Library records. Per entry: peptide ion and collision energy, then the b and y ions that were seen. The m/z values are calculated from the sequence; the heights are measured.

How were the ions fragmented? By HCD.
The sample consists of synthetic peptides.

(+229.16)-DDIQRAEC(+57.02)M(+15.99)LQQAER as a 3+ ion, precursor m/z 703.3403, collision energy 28
-----
175.119 (I=100) (y1)
460.224 (I=100) (b2)
529.277 (I=33) (b7++)
824.898 (I=67) (y13++)
967.451 (I=33) (b14++)
-----

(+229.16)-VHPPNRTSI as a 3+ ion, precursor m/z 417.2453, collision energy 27
-----
110.071 (I=5) (H immonium)
132.102 (I=1) (y1)
233.652 (I=10) (b2++)
282.179 (I=1) (b3++)
329.239 (I=20) (b1)
344.193 (I=7) (y6++)
392.719 (I=100) (y7++)
466.298 (I=67) (b2)
559.817 (I=2) (b8++)
590.326 (I=3) (y5)
687.378 (I=31) (y6)
784.431 (I=9) (y7)
-----

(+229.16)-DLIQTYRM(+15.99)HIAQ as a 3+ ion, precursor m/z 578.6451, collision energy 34
-----
147.076 (I=57) (y1)
218.114 (I=41) (y2)
331.198 (I=1) (y3)
345.197 (I=16) (b1)
458.281 (I=30) (b2)
468.257 (I=2) (y4)
560.322 (I=18) (b7++)
571.365 (I=24) (b3)
633.839 (I=16) (b8++)
699.424 (I=6) (b4)
702.369 (I=100) (b9++)
758.911 (I=10) (b10++)
794.429 (I=4) (b11++)
800.472 (I=2) (b5)
-----

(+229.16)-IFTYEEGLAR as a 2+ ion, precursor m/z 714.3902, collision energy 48
-----
175.119 (I=100) (y1)
246.156 (I=15) (y2)
343.254 (I=69) (b1)
359.240 (I=4) (y3)
416.262 (I=54) (y4)
490.323 (I=41) (b2)
545.304 (I=26) (y5)
591.370 (I=48) (b3)
674.347 (I=6) (y6)
754.434 (I=19) (b4)
837.410 (I=7) (y7)
883.476 (I=22) (b5)
938.458 (I=6) (y8)
1012.519 (I=8) (b6)
1069.540 (I=9) (b7)
1085.526 (I=8) (y9)
-----

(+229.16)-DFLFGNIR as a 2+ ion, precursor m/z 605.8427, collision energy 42
-----
175.119 (I=96) (y1)
288.203 (I=8) (y2)
345.197 (I=70) (b1)
402.246 (I=3) (y3)
459.267 (I=14) (y4)
492.266 (I=64) (b2)
605.350 (I=83) (b3)
606.336 (I=100) (y5)
719.420 (I=9) (y6)
752.418 (I=19) (b4)
809.440 (I=29) (b5)
866.488 (I=44) (y7)
923.482 (I=27) (b6)
1036.567 (I=5) (b7)
-----

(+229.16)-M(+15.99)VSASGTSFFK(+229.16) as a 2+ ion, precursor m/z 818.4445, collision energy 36
-----
376.276 (I=88) (y1)
377.206 (I=48) (b1)
476.274 (I=19) (b2)
523.344 (I=72) (y2)
563.306 (I=14) (b3)
634.343 (I=12) (b4)
670.413 (I=49) (y3)
721.375 (I=10) (b5)
757.445 (I=75) (y4)
778.397 (I=6) (b6)
858.492 (I=29) (y5)
879.444 (I=6) (b7)
915.514 (I=69) (y6)
966.476 (I=7) (b8)
1002.546 (I=77) (y7)
1073.583 (I=60) (y8)
1113.545 (I=7) (b9)
1160.615 (I=100) (y9)
1259.683 (I=67) (y10)
-----

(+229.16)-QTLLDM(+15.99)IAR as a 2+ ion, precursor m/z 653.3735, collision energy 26
-----
175.119 (I=33) (y1)
246.156 (I=3) (y2)
358.229 (I=28) (b1)
359.240 (I=5) (y3)
459.276 (I=10) (b2)
474.763 (I=3) (y8++)
506.276 (I=62) (y4)
572.361 (I=13) (b3)
685.445 (I=11) (b4)
734.387 (I=5) (y6)
800.472 (I=100) (b5)
847.471 (I=4) (y7)
947.507 (I=15) (b6)
948.518 (I=22) (y8)
1060.591 (I=9) (b7)
1131.628 (I=16) (b8)
-----